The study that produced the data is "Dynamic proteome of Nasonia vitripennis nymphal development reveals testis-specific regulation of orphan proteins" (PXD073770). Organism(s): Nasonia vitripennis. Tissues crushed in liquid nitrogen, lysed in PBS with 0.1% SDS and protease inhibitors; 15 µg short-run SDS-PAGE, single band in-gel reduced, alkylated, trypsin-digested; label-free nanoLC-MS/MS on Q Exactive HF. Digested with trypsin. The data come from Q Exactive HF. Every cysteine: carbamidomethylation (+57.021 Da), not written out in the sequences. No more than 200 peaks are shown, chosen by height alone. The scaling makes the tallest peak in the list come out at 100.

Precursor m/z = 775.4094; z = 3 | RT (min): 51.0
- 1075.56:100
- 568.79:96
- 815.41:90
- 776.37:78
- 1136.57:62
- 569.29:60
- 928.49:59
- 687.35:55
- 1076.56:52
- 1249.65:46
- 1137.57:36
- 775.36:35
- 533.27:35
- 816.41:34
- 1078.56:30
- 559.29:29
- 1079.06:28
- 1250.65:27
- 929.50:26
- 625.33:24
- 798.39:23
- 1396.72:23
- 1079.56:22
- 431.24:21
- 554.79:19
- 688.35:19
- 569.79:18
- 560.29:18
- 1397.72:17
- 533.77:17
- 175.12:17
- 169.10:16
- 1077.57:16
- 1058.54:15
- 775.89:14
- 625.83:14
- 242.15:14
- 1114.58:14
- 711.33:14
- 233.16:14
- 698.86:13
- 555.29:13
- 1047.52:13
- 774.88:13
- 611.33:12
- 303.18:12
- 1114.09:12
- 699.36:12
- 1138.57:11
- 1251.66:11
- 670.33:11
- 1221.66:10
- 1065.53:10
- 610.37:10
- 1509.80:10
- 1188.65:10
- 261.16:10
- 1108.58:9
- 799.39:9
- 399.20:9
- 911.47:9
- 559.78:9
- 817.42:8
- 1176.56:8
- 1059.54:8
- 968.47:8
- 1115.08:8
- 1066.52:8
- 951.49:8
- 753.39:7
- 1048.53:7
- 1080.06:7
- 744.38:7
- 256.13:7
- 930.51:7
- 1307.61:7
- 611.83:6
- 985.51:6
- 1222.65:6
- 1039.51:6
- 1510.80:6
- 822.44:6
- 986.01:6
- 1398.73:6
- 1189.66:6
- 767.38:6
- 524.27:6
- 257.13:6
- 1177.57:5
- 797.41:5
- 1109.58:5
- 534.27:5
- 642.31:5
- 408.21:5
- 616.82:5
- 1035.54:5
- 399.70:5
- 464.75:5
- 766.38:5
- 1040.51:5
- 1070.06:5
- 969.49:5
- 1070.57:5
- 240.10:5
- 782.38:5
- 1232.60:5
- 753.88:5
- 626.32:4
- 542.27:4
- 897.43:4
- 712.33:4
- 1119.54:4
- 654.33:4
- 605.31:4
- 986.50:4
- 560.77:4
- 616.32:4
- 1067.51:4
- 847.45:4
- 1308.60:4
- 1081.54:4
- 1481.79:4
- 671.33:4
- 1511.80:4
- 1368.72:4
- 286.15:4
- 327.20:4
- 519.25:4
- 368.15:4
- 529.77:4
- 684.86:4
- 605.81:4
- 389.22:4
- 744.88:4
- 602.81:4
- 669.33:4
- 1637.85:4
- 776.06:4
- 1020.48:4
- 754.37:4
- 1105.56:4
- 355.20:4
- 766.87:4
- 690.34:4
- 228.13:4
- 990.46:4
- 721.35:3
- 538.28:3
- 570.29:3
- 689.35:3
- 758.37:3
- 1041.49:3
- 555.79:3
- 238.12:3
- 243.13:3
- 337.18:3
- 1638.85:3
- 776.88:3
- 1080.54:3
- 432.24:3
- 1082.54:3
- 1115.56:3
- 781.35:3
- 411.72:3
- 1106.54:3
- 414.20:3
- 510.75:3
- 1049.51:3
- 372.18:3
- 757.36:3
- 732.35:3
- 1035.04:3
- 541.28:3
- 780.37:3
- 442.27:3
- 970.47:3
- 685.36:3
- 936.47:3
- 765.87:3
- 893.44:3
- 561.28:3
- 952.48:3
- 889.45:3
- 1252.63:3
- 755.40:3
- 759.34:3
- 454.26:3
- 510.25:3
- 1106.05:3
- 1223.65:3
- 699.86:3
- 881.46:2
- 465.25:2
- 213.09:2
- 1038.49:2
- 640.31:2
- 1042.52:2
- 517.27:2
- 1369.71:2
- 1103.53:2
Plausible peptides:
- PASVVRPDENAIFIQQQQQR | very high
PTMs: none; Molecular formula: C100H162N32O32; Calculated mass: 2323.2033 Da; Protein's organism: Nasonia vitripennis; Precursor neutral mass: 2323.206 Da
Peak assignments: 175.12: y1 +R, 303.18: y2 +Q, 431.24: y3 +Q, 559.29: y4 +Q, 687.35: y5 +Q, 815.41: y6 +Q, 408.21: y6(2+), 928.49: y7 +I, 464.75: y7(2+), 1075.56: y8 +F, 1188.65: y9 +I, 985.51: y16(2+), 1035.04: y17(2+) +V, 1078.56: y18(2+) +S, 1114.09: y19(2+) +A, 169.10: b2 +PA, 256.13: b3 +S, 355.20: b4 +V, 454.26: b5 +V, 610.37: b6 +R, 822.44: b8 +PD, 411.72: b8(2+), 951.49: b9 +E, 1065.53: b10 +N, 533.27: b10(2+), 1136.57: b11 +A, 568.79: b11(2+), 1249.65: b12 +I, 625.33: b12(2+), 1396.72: b13 +F, 698.86: b13(2+), 1509.80: b14 +I, 755.40: b14(2+), 286.15: y2-17, 542.27: y4-17, 670.33: y5-17, 798.39: y6-17, 399.70: y6-17(2+), 911.47: y7-17, 1058.54: y8-17, 529.77: y8-17(2+), 1105.56: y19-17(2+), 238.12: b3-18, 337.18: b4-18, 1047.52: b10-18, 524.27: b10-18(2+), 1119.54: b11-17, 559.78: b11-18(2+), 616.32: b12-18(2+), 616.82: b12-17(2+), 228.13: a3, 327.20: a4, 1108.58: a11, 1221.66: a12, 1368.72: a13, 213.09: internal-PD, 233.16: internal-IF-28, 242.15: internal-IQ, 257.13: internal-QQ, 261.16: internal-IF, 389.22: internal-FIQ, 432.24: y3 13C, 465.25: y7(2+) 13C, 533.77: b10(2+) 13C, 534.27: b10(2+) 13C2, 569.29: b11(2+) 13C, 569.79: b11(2+) 13C2, 625.83: b12(2+) 13C, 671.33: y5-17 13C, 688.35: y5 13C, 699.36: b13(2+) 13C, 799.39: y6-17 13C, 816.41: y6 13C, 817.42: y6 13C2, 929.50: y7 13C, 930.51: y7 13C2, 986.01: y16(2+) 13C, 1035.54: y17(2+) 13C, 1048.53: b10-18 13C, 1059.54: y8-17 13C, 1066.52: b10 13C, 1076.56: y8 13C, 1077.57: y8 13C2, 1079.06: y18(2+) 13C, 1079.56: y18(2+) 13C2, 1080.06: y18(2+) 13C3, 1109.58: a11 13C, 1137.57: b11 13C, 1138.57: b11 13C2, 1189.66: y9 13C, 1222.65: a12 13C, 1223.65: a12 13C2, 1250.65: b12 13C, 1251.66: b12 13C2, 1369.71: a13 13C, 1397.72: b13 13C, 1398.73: b13 13C2, 1510.80: b14 13C, 1511.80: b14 13C2